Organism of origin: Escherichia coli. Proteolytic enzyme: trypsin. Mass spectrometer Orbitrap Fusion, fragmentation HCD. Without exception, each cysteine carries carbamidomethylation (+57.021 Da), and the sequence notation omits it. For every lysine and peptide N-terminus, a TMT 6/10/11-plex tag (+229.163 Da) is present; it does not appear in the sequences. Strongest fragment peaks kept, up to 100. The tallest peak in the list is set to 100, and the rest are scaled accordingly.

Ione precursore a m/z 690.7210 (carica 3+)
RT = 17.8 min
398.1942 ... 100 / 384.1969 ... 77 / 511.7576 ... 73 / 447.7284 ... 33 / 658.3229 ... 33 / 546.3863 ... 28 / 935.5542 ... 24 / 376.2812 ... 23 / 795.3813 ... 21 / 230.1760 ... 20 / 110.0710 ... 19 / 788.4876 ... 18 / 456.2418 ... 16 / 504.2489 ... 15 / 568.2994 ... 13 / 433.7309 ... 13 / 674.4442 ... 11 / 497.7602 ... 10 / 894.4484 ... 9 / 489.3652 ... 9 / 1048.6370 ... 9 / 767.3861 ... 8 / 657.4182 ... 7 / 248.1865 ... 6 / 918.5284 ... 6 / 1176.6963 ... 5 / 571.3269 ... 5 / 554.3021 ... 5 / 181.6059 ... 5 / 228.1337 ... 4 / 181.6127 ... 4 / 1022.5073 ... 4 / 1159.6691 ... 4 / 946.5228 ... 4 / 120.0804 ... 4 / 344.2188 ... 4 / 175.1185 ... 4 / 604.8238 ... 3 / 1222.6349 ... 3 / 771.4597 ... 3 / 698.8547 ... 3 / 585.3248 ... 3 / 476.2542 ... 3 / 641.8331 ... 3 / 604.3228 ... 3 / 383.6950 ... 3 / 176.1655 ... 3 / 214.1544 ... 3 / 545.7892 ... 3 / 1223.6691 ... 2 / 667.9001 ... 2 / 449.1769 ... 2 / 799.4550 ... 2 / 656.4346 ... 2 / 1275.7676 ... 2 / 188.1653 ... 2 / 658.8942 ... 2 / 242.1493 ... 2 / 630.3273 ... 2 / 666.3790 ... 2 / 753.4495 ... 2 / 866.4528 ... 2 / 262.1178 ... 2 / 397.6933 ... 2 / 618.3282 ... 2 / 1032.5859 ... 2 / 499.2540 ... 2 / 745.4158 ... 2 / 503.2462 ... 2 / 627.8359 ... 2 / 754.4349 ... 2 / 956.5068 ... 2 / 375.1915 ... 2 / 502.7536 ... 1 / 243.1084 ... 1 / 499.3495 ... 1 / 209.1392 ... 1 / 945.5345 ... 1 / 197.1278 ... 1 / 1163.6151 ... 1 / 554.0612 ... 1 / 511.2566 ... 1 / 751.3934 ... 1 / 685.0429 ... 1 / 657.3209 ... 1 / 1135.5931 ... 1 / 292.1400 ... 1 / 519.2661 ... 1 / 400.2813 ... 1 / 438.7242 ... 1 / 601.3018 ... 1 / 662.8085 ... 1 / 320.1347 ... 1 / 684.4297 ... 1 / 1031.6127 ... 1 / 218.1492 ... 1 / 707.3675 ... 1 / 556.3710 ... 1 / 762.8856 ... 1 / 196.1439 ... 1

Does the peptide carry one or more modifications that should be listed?
No modifications to list.

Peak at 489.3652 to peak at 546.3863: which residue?
Observed 57.0211, residue mass 57.0215, matched to glycine (G).

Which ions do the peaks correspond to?
376.2812: y1; 489.3652: y2; 546.3863: y3; 674.4442: y4; 788.4876: y5; 935.5542: y6; 1048.6370: y7; 1176.6963: y8; 1275.7676: y9; 344.2188: b1; 504.2489: b2; 601.3018: b3; 658.3229: b4; 795.3813: b5; 398.1942: b5++; 894.4484: b6; 447.7284: b6++; 1022.5073: b7; 511.7576: b7++; 1135.5931: b8; 568.2994: b8++; 641.8331: b9++; 698.8547: b10++; 762.8856: b11++; 656.4346: y4-H2O; 657.4182: y4-NH3; 771.4597: y5-NH3; 918.5284: y6-NH3; 1031.6127: y7-NH3; 1159.6691: y8-NH3; 438.7242: b6-H2O++; 502.7536: b7-H2O++; 503.2462: b7-NH3++; 476.2542: a2; 630.3273: a4; 767.3861: a5; 866.4528: a6; 685.0429: precursor-NH3+++; 214.1544: int. QI-CO; 228.1337: int. VQ; 242.1493: int. QI; 243.1084: int. NQ; 262.1178: int. FN; 292.1400: int. PGH; 519.2661: int. PGHVQ; 110.0710: imm. H; 120.0804: imm. F

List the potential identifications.
* NCPGHVQIFNQGLK 99%